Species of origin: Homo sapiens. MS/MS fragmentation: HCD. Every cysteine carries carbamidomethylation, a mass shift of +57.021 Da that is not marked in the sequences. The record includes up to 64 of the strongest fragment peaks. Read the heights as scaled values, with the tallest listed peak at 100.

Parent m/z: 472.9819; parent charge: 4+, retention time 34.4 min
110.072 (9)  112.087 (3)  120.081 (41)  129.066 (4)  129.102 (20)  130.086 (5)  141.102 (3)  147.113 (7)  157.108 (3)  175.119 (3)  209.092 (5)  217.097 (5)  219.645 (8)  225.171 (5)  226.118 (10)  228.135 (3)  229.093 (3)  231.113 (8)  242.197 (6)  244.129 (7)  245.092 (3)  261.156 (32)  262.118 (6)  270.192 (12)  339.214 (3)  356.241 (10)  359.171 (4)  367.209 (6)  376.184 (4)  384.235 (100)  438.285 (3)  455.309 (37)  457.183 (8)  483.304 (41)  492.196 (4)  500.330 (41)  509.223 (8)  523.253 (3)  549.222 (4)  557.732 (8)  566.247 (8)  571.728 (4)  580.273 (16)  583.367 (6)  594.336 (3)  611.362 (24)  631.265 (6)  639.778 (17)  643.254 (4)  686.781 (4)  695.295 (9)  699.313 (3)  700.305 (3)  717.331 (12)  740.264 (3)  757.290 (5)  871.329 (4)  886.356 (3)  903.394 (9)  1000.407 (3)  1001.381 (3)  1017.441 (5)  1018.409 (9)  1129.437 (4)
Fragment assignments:
384.235: b3
120.081: immonium F
483.304: b4
455.309: a4
261.156: y2
611.362: b5
129.102: y1-H2O
639.778: y11++
580.273: y5
270.192: b2
717.331: y6
356.241: a3
695.295: y12-NH3++
110.072: immonium H
903.394: y8
457.183: int HGFD
566.247: y10++
509.223: y9++
557.732: y10-NH3++
147.113: y1
244.129: y2-NH3
583.367: a5
262.118: int FN
242.197: a2
631.265: y11-NH3++
367.209: b3-NH3
1017.441: y9
130.086: y1-NH3
376.184: y3
359.171: y6++
228.135: int IN
112.087: immonium R-NH3
594.336: b5-NH3
229.093: int NN
523.253: y4
1000.407: y9-NH3
700.305: y6-NH3
Best candidate: RINVQFNNGEHGFDNK - secure, 99%
PTMs: none
Elemental formula: C81H121N27O26
Theoretical neutral mass: 1887.8976 Da
Error: +0.5 ppm
Bond coverage: 13 of 15
Source protein: Ectonucleotide pyrophosphatase/phosphodiesterase family member 7 (ENPP7, Q6UWV6)
Protein positions: 343-358
Observed mass: 1887.898 Da
Order not shown by the fragments: R1-I2, G9-E10